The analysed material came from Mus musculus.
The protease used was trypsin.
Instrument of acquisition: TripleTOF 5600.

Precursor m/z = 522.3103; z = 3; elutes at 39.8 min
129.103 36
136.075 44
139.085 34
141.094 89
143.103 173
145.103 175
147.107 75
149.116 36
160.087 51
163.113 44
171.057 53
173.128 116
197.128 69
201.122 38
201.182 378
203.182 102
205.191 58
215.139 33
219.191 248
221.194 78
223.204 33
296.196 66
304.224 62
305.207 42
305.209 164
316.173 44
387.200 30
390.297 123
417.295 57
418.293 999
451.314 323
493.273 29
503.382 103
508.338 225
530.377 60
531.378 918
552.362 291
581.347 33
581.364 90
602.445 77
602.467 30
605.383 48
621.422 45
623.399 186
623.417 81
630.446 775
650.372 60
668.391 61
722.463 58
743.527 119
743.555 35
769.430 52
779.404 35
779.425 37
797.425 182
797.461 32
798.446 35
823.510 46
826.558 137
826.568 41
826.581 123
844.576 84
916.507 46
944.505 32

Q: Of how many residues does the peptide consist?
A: Length: 8 residues.

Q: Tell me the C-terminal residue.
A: K = lysine.

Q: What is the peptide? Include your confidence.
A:
  (+304.21)-LYSEFLGK(+304.21), 99%

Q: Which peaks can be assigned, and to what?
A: 136.075 -> imm(Y); 305.209 -> tag ion; 390.297 -> a1; 418.293 -> b1; 451.314 -> y1; 508.338 -> y2; 581.364 -> b2; 621.422 -> y3; 650.372 -> b3-H2O; 668.391 -> b3; 779.425 -> b4-H2O; 797.425 -> b4; 916.507 -> a5; 944.505 -> b5
Probably mixed in: (+304.21)-LLVITVATK(+304.21)/3 at m/z 522.68, with 531.378 -> b2; 552.362 -> y2; 623.399 -> y3; 630.446 -> b3; 743.527 -> b4; 844.576 -> b5